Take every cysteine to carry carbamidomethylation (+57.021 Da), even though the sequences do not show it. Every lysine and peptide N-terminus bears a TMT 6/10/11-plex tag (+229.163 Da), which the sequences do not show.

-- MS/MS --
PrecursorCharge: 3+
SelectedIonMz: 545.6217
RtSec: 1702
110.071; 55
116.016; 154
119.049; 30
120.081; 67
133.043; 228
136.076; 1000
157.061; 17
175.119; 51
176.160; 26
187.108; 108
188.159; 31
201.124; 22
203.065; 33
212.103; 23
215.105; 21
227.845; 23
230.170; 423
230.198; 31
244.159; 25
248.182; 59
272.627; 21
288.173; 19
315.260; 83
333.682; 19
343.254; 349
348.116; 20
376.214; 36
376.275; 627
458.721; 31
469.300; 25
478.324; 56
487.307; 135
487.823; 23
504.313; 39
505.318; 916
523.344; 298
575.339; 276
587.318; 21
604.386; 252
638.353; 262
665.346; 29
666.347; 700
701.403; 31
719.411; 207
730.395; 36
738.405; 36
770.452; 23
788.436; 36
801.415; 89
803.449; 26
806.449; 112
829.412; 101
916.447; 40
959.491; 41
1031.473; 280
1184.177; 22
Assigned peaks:
376.275,y1 +K
505.318,y2 +E
604.386,y3 +V
719.411,y4 +D
806.449,y5 +S
343.254,b1 +L
666.347,b3 +YC
829.412,b4 +Y
916.447,b5 +S
1031.473,b6 +D
487.307,y2-H2O
244.159,y2-H2O 2+
701.403,y4-H2O
788.436,y5-H2O
315.260,a1
478.324,a2
638.353,a3
801.415,a4
203.065,internal SD
133.043,imm(C(cam))
136.076,imm(Y)
230.170,cleaved tag
Matches:
1. LYCYSDVEK (0.99)
Formula: C68[13C]8H117N13[15N]2O22S
Matched intensity: 77%
Protein: Hemopexin (HPX, P02790)
Position in protein: 433-441
Organism: Homo sapiens
Termini: one end was not made by the enzyme
Order not shown by the fragments: Y2-C3

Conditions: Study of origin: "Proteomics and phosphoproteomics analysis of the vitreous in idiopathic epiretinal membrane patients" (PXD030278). Sample source (organism): Homo sapiens. Sample details: material: vitreous humor. The digestion used trypsin. Instrument: Orbitrap Exploris 480, HCD.